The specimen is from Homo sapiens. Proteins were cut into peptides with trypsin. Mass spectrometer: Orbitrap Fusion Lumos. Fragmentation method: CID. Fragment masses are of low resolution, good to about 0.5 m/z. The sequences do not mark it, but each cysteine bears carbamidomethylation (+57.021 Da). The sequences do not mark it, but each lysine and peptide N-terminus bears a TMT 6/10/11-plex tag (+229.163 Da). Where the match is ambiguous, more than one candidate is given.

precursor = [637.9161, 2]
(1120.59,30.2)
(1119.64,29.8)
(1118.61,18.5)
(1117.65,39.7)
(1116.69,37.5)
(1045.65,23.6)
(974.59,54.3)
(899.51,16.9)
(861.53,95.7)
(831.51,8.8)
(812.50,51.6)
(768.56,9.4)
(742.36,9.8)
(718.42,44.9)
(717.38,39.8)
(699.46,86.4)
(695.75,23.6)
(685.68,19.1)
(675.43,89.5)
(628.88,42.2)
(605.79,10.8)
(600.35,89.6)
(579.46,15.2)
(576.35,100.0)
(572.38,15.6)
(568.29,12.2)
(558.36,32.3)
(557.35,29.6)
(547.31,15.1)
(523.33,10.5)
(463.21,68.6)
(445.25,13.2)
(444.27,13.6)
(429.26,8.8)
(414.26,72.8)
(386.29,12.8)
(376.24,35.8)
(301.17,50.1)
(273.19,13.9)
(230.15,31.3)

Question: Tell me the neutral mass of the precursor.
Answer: (m/z − 1.00728) × 2 = 1273.818 Da.

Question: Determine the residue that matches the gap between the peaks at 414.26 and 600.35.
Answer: The gap comes to 186.09. The residue that fits is tryptophan (W), residue mass 186.08.

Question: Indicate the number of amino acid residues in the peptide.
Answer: 7 residues.

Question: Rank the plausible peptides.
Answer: ALWVISK (prob. 99%)

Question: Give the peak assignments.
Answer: a1 (273.19); b1 (301.17); y1 (376.24); a2 (386.29); b2 (414.26); y2 (463.21); y3-H2O (558.36); a3 (572.38); y3 (576.35); b3 (600.35); p-H2O++ (628.88); y4 (675.43); b4 (699.46); b5 (812.50); y5 (861.53); b6 (899.51); y6 (974.59)

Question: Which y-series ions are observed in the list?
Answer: y1, y2, y3, y4, y5 and y6.

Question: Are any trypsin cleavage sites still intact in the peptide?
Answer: Zero.